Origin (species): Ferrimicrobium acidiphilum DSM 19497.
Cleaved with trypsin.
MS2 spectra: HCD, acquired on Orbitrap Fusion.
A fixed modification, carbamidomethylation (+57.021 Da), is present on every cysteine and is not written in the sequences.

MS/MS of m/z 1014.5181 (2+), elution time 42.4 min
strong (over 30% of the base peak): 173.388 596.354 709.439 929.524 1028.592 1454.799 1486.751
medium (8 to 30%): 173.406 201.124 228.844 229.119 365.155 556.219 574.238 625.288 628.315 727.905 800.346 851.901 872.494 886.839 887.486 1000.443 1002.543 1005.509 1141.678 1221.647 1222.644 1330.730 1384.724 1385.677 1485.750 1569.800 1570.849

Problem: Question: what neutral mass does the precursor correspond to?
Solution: 2027.022 Da, obtained as 2 × (m/z − 1.00728).

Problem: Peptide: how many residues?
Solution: It has 19 residues.

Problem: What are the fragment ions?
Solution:
596.354,y6
709.439,y7
872.494,y8
929.524,y9
1028.592,y10
1141.678,y11
1454.799,y14
727.905,y14^2
229.119,b2
574.238,b5
1000.443,b9
201.124,a2
1005.509,precursor-18^2

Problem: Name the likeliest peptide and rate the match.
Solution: DLQ[+0.9840]TDPESIVGYLPGPAVR, 95%